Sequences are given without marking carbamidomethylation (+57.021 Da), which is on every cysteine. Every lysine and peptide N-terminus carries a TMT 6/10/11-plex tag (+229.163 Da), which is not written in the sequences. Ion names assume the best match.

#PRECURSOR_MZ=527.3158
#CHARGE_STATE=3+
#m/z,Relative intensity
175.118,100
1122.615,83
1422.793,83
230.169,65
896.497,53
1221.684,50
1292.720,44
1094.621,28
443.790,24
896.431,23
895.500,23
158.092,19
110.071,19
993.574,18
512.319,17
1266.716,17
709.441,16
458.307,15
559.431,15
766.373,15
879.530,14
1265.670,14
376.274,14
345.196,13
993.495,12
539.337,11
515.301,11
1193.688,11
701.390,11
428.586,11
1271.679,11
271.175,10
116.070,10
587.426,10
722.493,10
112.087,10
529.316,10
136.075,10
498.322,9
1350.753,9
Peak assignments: y1 = 175.118, y4 = 458.307, y6 = 701.390, y8 = 993.495, b1 = 587.426, b3 = 879.530, b4 = 993.574, b5 = 1122.615, b6 = 1221.684, b7 = 1292.720, y1-NH3 = 158.092, y2-NH3 = 271.175, a1 = 559.431, a2 = 722.493, a5 = 1094.621, a6 = 1193.688, imm(R-NH3) = 112.087, imm(Y) = 136.075, tag ion = 230.169
First choice: KYENEVALR, probability 90%
Mods: only the fixed ones; Calculated monoisotopic mass: 1578.9135 Da; Precursor error: +7.6 ppm; Matched intensity: 57%; Cleavages seen: 7 of 8; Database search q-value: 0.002

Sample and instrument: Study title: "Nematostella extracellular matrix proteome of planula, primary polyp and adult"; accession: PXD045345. The sample originates from Nematostella vectensis. Sample details: material: decellularized mesoglea (extracellular matrix). The digesting enzyme was trypsin. Source instrument: Q Exactive.